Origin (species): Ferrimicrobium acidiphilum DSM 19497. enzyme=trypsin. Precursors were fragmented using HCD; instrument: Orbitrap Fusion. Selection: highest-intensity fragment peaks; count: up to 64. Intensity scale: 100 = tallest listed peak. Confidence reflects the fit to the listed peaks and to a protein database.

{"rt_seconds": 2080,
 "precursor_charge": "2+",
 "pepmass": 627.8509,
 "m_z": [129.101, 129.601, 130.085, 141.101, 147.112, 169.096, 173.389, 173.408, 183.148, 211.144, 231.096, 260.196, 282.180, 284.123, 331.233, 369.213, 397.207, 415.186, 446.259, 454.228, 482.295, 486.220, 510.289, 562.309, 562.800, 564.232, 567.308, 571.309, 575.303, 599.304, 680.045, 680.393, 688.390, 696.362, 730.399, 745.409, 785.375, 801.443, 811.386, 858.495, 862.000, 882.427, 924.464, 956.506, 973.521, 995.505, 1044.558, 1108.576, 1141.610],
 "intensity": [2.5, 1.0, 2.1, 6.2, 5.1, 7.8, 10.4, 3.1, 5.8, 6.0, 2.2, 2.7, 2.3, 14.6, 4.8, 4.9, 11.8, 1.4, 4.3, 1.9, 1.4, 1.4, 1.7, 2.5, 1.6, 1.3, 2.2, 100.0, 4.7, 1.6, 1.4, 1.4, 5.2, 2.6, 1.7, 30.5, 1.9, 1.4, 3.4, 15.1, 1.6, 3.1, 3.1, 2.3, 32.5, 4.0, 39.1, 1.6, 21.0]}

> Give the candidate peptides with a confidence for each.
IPADLGLEDALK (prob. 99%)

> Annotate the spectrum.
{"147.112": "y1+", "260.196": "y2+", "331.233": "y3+", "446.259": "y4+", "575.303": "y5+", "688.390": "y6+", "745.409": "y7+", "858.495": "y8+", "973.521": "y9+", "1044.558": "y10+", "1141.610": "y11+", "571.309": "y11++", "211.144": "b2+", "282.180": "b3+", "397.207": "b4+", "510.289": "b5+", "567.308": "b6+", "680.393": "b7+", "924.464": "b9+", "995.505": "b10+", "1108.576": "b11+", "129.101": "y1-H2O+", "130.085": "y1-NH3+", "956.506": "y9-NH3+", "562.309": "y11-H2O++", "562.800": "y11-NH3++", "183.148": "a2+", "369.213": "a4+", "482.295": "a5+", "141.101": "int(PA-CO)", "169.096": "int(PA)", "284.123": "int(PAD)", "454.228": "int(PADLG)"}

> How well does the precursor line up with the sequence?
With a calculated m/z of 627.8506, the error comes to +0.4 ppm.

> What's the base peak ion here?
The peak at m/z 571.309 is assigned to y11++, which represents the last 11 residues (PADLGLEDALK), charge 2+.